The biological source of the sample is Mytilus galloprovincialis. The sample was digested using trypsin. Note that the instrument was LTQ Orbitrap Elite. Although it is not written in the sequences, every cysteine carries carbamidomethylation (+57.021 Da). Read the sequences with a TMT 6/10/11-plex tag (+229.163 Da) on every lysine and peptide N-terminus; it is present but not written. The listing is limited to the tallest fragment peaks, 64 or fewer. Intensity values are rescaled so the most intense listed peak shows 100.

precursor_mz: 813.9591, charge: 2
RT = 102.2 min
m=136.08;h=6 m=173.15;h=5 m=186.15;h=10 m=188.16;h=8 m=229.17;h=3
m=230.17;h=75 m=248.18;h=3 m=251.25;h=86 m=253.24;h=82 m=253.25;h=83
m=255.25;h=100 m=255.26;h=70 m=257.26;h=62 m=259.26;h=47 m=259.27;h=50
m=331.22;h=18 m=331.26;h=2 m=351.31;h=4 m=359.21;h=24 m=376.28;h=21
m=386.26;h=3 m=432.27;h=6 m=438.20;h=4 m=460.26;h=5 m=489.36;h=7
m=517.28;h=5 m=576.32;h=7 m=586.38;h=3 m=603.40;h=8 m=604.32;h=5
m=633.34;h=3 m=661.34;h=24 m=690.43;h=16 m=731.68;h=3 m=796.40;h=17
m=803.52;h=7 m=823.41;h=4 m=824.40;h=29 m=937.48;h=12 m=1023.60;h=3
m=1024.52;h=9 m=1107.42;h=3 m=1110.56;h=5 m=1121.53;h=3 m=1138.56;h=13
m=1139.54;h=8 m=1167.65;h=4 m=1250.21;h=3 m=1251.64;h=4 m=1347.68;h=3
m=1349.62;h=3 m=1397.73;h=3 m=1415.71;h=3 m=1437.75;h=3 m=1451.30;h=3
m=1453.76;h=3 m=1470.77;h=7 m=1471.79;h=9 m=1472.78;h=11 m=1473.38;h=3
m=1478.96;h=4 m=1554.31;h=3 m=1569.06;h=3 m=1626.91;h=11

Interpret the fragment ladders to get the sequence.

The precursor sits at m/z 813.9591 with charge 2+, so the neutral mass is 1625.904 Da.

Stepping through the y ions from the C-terminus, beginning from water plus a proton (19.018):
y1 376.28: +357.26 = K(+229.16)
y2 489.36: +113.08 = L/I
y3 603.40: +114.04 = N
y4 690.43: +87.03 = S
y5 803.52: +113.09 = L/I
y7 1023.60: +220.08 = a gap that may be G + Y (this step gives no order)
y9 1167.65: +144.05 = a gap that may be G + S (this step gives no order)
Gap between the last y ion and the whole peptide (MH+): 459.26 = a gap that may be E + T, or M + V, after taking off the terminal +229.16 (this step gives no order)

The b-ion series, read from the N-terminus, with a start of 1.007 (one proton):
b1 359.21: +358.20 = E with the terminal +229.16
b2 460.26: +101.05 = T
b3 517.28: +57.02 = G
b4 604.32: +87.04 = S
b5 661.34: +57.02 = G
b6 824.40: +163.06 = Y
b7 937.48: +113.08 = L/I
b8 1024.52: +87.04 = S
b9 1138.56: +114.04 = N
b10 1251.64: +113.08 = L/I
Spacing between the final b ion and MH+ minus water: 357.26 = K(+229.16)

The spectrum matches ETGSGYLSNIK, whose calculated mass is 1625.903 Da. These steps cannot tell L from I.

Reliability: 99%
Peak assignments:
376.28	y1
489.36	y2
603.40	y3
690.43	y4
803.52	y5
1023.60	y7
1167.65	y9
359.21	b1
460.26	b2
517.28	b3
604.32	b4
661.34	b5
824.40	b6
937.48	b7
1024.52	b8
1138.56	b9
1251.64	b10
586.38	y3-NH3
1121.53	b9-NH3
331.22	a1
432.27	a2
576.32	a4
633.34	a5
796.40	a6
1110.56	a9
1626.91	precursor
136.08	immonium Y
230.17	whole tag